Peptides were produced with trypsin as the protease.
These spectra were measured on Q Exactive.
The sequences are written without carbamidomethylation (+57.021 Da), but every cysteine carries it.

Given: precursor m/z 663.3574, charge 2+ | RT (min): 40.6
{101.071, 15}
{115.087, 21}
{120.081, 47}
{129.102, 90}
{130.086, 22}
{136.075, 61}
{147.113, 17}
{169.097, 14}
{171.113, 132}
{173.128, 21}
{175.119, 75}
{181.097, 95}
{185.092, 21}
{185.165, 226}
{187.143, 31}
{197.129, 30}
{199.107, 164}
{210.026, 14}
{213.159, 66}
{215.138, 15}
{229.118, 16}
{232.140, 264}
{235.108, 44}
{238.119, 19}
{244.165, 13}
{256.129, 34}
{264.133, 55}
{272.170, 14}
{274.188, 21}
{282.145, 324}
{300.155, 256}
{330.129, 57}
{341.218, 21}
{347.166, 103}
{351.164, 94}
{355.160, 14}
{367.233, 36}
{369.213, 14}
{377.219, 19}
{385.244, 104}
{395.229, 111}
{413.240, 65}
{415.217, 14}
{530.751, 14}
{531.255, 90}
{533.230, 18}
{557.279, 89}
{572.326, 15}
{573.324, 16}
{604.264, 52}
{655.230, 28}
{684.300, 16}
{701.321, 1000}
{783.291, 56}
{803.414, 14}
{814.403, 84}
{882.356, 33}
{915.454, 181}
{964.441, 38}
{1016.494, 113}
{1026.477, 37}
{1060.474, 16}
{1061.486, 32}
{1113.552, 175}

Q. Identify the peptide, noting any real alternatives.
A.
1. LVPTTLPAADDGR - 99%

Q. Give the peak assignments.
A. 175.12 y1 +R, 232.14 y2 +G, 347.17 y3 +D, 533.23 y5 +AD, 604.26 y6 +A, 701.32 y7 +P, 351.16 y7^2+, 814.40 y8 +L, 915.45 y9 +T, 1016.49 y10 +T, 1113.55 y11 +P, 557.28 y11^2+, 213.16 b2 +LV, 684.30 y7-NH3, 185.17 a2, 169.10 int(PA), 171.11 int(PT-CO), 181.10 int(PT-H2O), 187.14 int(TL-CO), 197.13 int(VP), 199.11 int(PT), 215.14 int(TL), 282.15 int(PTT-H2O), 300.16 int(PTT), 355.16 int(PAAD), 413.24 int(PTTL)

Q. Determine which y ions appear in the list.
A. y1, y2, y3, y5, y6, y7, y8, y9, y10 and y11.

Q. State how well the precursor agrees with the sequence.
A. The expected m/z is 663.3566, making the error +1.2 ppm.

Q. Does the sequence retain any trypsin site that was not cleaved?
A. No.